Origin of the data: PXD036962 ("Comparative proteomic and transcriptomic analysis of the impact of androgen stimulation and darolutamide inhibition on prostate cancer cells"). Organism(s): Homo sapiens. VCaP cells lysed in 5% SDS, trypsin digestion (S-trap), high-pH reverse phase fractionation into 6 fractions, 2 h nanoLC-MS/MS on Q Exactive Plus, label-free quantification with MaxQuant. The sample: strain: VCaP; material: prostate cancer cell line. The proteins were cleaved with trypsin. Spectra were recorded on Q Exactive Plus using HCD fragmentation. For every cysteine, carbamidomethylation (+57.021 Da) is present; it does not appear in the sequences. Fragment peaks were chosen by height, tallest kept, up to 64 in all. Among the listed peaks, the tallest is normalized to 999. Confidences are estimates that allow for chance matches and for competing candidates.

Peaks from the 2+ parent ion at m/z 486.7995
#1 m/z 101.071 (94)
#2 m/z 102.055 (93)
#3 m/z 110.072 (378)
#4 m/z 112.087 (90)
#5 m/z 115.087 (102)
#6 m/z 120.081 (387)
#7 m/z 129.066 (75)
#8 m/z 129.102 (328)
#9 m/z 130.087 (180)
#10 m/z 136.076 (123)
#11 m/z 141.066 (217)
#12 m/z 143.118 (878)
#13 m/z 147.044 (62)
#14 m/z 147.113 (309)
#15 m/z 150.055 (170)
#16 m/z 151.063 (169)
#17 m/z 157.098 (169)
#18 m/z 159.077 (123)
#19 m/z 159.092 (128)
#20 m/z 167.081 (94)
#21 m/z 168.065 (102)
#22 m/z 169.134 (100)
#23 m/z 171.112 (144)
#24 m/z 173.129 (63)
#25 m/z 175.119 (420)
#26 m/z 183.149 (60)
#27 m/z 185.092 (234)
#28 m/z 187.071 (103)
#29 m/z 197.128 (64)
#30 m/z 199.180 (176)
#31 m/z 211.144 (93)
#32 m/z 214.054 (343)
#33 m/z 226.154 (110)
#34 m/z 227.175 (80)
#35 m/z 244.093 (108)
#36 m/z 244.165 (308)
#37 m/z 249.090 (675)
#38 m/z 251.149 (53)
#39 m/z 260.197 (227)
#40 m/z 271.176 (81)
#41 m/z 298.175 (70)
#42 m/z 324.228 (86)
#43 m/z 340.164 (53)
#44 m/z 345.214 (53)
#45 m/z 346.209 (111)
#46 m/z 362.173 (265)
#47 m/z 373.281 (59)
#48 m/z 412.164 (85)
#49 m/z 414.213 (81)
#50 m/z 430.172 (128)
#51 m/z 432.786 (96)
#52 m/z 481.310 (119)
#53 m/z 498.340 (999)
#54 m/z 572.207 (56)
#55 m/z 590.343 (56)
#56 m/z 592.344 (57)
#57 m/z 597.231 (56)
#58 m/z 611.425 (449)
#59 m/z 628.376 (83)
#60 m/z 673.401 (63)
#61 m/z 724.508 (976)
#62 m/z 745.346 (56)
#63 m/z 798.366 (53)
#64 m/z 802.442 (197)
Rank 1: TM(+15.99)LLPLLR 99%
Modifications: oxidation on M2 | Formula: C44H81N11O11S | Monoisotopic mass: 971.5838 Da | Mass error: +0.7 ppm | Share of listed intensity explained: 37% | Bond coverage: 4 of 7 | Residues the ladder does not order: T1-M2, P5-L7
Peak annotations:
175.119  y1
498.340  y4
611.425  y5
724.508  y6
249.090  b2
362.173  b3
271.176  y2-NH3
481.310  y4-NH3
185.092  b2-CH4SO
298.175  b3-CH4SO
324.228  int(LLP)
112.087  immonium R-NH3